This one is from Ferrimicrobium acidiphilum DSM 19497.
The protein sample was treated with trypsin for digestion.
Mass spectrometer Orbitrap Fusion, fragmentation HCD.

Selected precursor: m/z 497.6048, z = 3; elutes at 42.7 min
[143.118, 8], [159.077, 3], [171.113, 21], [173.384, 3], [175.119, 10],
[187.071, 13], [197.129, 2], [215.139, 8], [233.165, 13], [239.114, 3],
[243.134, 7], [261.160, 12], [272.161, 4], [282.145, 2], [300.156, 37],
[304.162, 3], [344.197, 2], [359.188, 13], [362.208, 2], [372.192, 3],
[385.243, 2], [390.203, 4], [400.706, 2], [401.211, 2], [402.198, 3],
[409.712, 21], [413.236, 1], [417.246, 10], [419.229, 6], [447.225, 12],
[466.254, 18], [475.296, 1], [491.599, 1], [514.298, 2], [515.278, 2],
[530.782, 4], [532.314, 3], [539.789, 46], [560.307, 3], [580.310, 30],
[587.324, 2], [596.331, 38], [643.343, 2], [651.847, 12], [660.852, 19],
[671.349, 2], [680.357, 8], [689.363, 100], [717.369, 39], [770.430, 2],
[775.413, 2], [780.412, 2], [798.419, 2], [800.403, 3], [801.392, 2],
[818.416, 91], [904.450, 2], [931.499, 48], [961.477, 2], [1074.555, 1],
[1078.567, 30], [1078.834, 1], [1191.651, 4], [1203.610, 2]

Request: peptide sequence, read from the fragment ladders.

Precursor m/z 497.6048 at 3+ works out to 1489.793 Da neutral mass.

y-ion series, C-terminus onward, starting at 19.018 (water plus a proton):
y1 175.119: +156.101 = R
y2 304.162: +129.043 = E
y3 417.246: +113.084 = L/I
y4 580.310: +163.064 = Y
y5 717.369: +137.059 = H
y6 818.416: +101.047 = T
y7 931.499: +113.083 = L/I
y8 1078.567: +147.068 = F
y9 1191.651: +113.084 = L/I
End of the y ladder to MH+: 299.15 = a gap, perhaps L/I + W

b series read N-terminus first; origin at a proton (1.007):
b2 171.113: +170.106 = a gap, perhaps A + V, or G + L/I
b3 300.156: +129.043 = E
b4 413.236: +113.080 = L/I
b5 560.307: +147.071 = F
b? 1074.555: +514.248 = a gap, not read here
Last b ion to MH+ minus water: 398.23 = a gap, not read here

Sequence with mass gaps: <170.106>ELFLTHYLER. L = Leu or Ile.

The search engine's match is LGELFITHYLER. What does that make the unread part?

LG accounts for the 170.106 gap (calc. 170.106).
Whole peptide: calculated 1489.793 Da, measured 1489.793.

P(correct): 99%
Fragment annotation:
- 143.118: a_2
- 159.077: internal-GE-CO
- 171.113: b_2
- 175.119: y_1
- 187.071: internal-GE
- 197.129: internal-IT-H2O
- 215.139: internal-IT
- 233.165: internal-LF-CO
- 239.114: internal-TH
- 243.134: internal-EL
- 261.160: internal-LF
- 272.161: a_3
- 282.145: b_3-H2O
- 300.156: b_3
- 304.162: y_2
- 344.197: internal-FIT-H2O
- 359.188: y_5++
- 362.208: internal-FIT
- 372.192: internal-ELF-H2O
- 385.243: a_4
- 390.203: internal-ELF
- 400.706: y_6-H2O++
- 409.712: y_6++
- 413.236: b_4
- 417.246: y_3
- 447.225: internal-GELF
- 466.254: y_7++
- 475.296: internal-LFIT
- 491.599: parent-H2O+++
- 530.782: y_8-H2O++
- 532.314: a_5
- 539.789: y_8++
- 560.307: b_5
- 580.310: y_4
- 587.324: y_9-H2O++
- 596.331: y_9++
- 651.847: y_10-H2O++
- 660.852: y_10++
- 680.357: y_11-H2O++
- 689.363: y_11++
- 717.369: y_5
- 800.403: y_6-H2O
- 801.392: y_6-NH3
- 818.416: y_6
- 931.499: y_7
- 1074.555: b_9
- 1078.567: y_8
- 1191.651: y_9